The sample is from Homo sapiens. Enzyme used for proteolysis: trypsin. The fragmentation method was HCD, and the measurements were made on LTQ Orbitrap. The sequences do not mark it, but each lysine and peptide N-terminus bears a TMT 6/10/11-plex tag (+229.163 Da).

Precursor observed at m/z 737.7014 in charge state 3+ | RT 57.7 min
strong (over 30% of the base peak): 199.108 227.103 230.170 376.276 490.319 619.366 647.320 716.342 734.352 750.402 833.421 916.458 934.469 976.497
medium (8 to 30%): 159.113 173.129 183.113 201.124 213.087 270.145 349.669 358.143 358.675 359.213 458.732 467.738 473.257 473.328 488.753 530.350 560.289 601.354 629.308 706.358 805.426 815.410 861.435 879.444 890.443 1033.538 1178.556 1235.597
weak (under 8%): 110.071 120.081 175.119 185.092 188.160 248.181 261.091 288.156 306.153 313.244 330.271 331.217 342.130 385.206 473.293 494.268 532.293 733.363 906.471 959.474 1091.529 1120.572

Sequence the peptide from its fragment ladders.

Neutral precursor mass: 2210.082 Da, from m/z 737.7014 at charge 3+.

From a start of water plus a proton (19.018), the y ions read from the C-terminal end:
y1 376.276: +357.258 = K(+229.16)
y2 490.319: +114.043 = N
y3 619.366: +129.047 = E
y4 750.402: +131.036 = M
y5 879.444: +129.042 = E
y6 976.497: +97.053 = P
y7 1091.529: +115.032 = D
y8 1178.556: +87.027 = S
Beyond the last y ion, up to the whole peptide (MH+): 1032.53 = an unread stretch

b series | from N-terminus | start H+ (1.007):
b1 359.213: +358.206 = E with the terminal +229.16
b2 473.257: +114.044 = N
b3 560.289: +87.032 = S
b4 647.320: +87.031 = S
b5 734.352: +87.032 = S
b6 833.421: +99.069 = V
b7 934.469: +101.048 = T
b8 1033.538: +99.069 = V
b9 1120.572: +87.034 = S
b10 1235.597: +115.025 = D

The matched sequence, ENSSSVTVSDPEMENK, has a theoretical mass of 2210.078 Da.

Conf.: high
Peak labels: [(173.129, "internal VT-CO"), (183.113, "internal VT-H2O"), (185.092, "internal DP-CO"), (199.108, "internal PE-CO"), (201.124, "internal VT"), (213.087, "internal DP"), (227.103, "internal PE"), (230.170, "intact tag"), (261.091, "internal EM"), (270.145, "internal SVT-H2O"), (288.156, "internal SVT"), (331.217, "a1"), (342.130, "internal DPE"), (358.143, "internal PEM"), (359.213, "b1"), (376.276, "y1"), (473.257, "b2"), (473.293, "y2-NH3"), (488.753, "y6++"), (490.319, "y2"), (532.293, "a3"), (560.289, "b3"), (601.354, "y3-H2O"), (619.366, "y3"), (629.308, "b4-H2O"), (647.320, "b4"), (706.358, "a5"), (716.342, "b5-H2O"), (734.352, "b5"), (750.402, "y4"), (805.426, "a6"), (815.410, "b6-H2O"), (833.421, "b6"), (861.435, "y5-H2O"), (879.444, "y5"), (906.471, "a7"), (916.458, "b7-H2O"), (934.469, "b7"), (959.474, "y6-NH3"), (976.497, "y6"), (1033.538, "b8"), (1091.529, "y7"), (1120.572, "b9"), (1178.556, "y8"), (1235.597, "b10")]